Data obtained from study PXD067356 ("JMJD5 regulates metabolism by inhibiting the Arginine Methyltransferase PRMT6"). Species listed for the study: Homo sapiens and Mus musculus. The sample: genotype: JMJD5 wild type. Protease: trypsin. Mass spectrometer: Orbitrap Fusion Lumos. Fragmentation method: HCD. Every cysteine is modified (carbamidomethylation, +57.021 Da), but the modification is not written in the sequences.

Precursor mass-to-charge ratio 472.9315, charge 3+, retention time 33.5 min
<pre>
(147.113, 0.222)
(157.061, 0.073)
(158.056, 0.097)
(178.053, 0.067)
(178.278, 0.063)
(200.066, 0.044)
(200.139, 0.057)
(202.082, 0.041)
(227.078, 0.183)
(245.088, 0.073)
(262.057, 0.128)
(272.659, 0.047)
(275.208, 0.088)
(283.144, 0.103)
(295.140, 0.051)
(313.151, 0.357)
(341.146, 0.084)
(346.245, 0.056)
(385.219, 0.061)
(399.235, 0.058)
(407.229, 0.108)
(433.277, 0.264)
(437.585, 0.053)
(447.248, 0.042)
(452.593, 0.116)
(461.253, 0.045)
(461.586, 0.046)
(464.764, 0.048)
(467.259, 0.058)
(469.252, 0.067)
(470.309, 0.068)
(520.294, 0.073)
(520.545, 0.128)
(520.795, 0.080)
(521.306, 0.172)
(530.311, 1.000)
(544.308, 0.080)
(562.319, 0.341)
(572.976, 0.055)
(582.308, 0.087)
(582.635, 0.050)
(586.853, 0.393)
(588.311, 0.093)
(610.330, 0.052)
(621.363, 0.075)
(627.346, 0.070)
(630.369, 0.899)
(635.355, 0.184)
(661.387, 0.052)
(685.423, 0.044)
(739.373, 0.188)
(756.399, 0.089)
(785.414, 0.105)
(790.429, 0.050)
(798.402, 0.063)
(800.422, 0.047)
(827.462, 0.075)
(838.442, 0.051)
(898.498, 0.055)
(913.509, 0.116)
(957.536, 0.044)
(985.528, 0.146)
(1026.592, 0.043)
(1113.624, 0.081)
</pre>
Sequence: [Carbamyl]-NSLLREVESAKK
Chance of being right: 90%
Modified residues: carbamylation on the N-terminus; Elemental formula: C59H105N19O21; Calculated mass: 1415.7732 Da; Bonds covered: 10 of 11; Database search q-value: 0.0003; Organism: Homo sapiens; Measured neutral mass: 1415.773 Da
Fragment matches:
ion	m/z
y1	147.11
b1	158.06
internal AK	200.14
b2-H2O	227.08
b2	245.09
y5-H2O²⁺	272.66
y2	275.21
b3-NH3	341.15
y3	346.25
internal REV	385.22
internal LRE	399.24
y4	433.28
y8-H2O²⁺	464.76
p-NH3³⁺	467.26
internal SLLR	470.31
y9-H2O²⁺	521.31
y9²⁺	530.31
y5-H2O	544.31
y5	562.32
y10²⁺	586.85
b5-NH3	610.33
y11-H2O²⁺	621.36
y11²⁺	630.37
y6	661.39
b6-NH3	739.37
b6	756.40
y7	790.43
b7-NH3	838.44